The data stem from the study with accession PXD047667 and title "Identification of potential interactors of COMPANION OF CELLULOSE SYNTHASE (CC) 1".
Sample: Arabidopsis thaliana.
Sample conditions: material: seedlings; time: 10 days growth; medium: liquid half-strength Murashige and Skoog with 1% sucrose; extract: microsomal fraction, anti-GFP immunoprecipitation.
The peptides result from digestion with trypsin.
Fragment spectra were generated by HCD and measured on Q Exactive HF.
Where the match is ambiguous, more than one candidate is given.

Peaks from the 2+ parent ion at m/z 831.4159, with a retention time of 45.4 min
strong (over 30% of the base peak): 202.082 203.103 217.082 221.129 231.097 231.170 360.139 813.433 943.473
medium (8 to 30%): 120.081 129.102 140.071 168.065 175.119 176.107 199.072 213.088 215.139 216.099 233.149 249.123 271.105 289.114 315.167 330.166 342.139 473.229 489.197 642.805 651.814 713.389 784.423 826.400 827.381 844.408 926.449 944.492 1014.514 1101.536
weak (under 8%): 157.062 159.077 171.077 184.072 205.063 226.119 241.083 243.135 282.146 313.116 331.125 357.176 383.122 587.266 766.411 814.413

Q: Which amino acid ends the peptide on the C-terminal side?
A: Valine, symbol V.

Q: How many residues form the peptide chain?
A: 15 amino acid residues.

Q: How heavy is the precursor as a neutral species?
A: 1660.817 Da, where the mass equals 2 times (m/z − 1.00728).

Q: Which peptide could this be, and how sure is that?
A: TEELNKEVASNSELV, almost certain

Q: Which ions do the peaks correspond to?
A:
internal-AS: 159.077
internal-SN-H2O: 184.072
internal-SE-H2O: 199.072
internal-SN: 202.082
a2: 203.103
b2-H2O: 213.088
internal-EL-CO: 215.139
internal-SE: 217.082
b2: 231.097
y2: 231.170
internal-EL: 243.135
internal-SNS-H2O: 271.105
internal-SNS: 289.114
internal-NSE-H2O: 313.116
internal-SEL: 330.166
internal-NSE: 331.125
internal-ELN: 357.176
b3: 360.139
b4: 473.229
b5: 587.266
b12-H2O++: 642.805
b12++: 651.814
b7-H2O: 826.400
b7-NH3: 827.381
b7: 844.408
b8-NH3: 926.449
b8: 943.473
b9: 1014.514
b10: 1101.536

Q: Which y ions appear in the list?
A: y2.

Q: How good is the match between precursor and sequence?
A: Theory gives m/z 831.4151; the error is then +1.0 ppm.

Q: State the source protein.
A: Keratin, type I cytoskeletal 16 (KRT16, P08779, Homo sapiens), residues 312 to 326.